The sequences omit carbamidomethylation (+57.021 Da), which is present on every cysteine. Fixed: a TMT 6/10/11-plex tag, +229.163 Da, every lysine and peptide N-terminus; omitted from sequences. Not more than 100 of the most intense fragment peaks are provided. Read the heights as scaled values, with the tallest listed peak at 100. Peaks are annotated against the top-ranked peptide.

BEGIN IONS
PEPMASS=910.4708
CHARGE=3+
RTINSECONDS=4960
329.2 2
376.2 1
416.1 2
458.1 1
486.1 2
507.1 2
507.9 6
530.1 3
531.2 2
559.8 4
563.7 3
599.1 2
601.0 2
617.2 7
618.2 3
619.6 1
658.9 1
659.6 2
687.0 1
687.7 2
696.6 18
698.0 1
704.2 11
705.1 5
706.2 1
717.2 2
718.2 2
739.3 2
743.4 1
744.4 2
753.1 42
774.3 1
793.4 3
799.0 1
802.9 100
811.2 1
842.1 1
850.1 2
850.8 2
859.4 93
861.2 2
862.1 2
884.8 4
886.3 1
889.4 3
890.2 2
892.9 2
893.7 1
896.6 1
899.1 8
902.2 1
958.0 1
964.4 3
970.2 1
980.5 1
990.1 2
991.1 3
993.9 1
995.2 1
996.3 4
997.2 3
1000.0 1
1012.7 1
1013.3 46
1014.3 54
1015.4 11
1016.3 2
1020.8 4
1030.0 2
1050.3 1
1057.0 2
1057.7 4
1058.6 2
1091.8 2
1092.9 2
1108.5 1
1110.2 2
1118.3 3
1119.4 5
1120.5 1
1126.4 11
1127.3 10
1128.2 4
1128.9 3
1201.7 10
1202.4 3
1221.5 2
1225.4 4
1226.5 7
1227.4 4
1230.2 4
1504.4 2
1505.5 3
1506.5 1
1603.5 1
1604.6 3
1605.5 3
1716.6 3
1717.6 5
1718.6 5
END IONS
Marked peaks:
| m/z | ion |
|---|---|
| 530.1 | y5 |
| 617.2 | y6 |
| 704.2 | y7 |
| 1013.3 | y10 |
| 1126.4 | y11 |
| 563.7 | y11 2+ |
| 1225.4 | y12 |
| 717.2 | b4 |
| 861.2 | b6 |
| 1118.3 | b9 |
| 696.6 | b12 2+ |
| 753.1 | b13 2+ |
| 802.9 | b14 2+ |
| 1716.6 | b15 |
| 859.4 | b15 2+ |
| 996.3 | y10-NH3 |
| 793.4 | b14-H2O 2+ |
| 705.1 | y7 13C |
Sequence: VECVGSEGASEGIVLPLVSSNSGPR 99%
Modifications: only the fixed ones | Elemental formula: C112[13C]4H194N31[15N]O41S | Mass error: +0.0 ppm | Intensity explained: 58% | Cleavages seen: 10 of 24 | Source protein: Intercellular adhesion molecule 5 (Icam5, Q60625) | Residues: 605-629 | Measured neutral mass: 2728.391 Da

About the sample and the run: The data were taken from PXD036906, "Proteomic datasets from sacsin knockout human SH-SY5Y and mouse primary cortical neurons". Material from Mus musculus was analysed. Proteins were subjected to digestion with trypsin. How were the ions fragmented? By CID. Expect fragment mass errors of up to 0.5 m/z.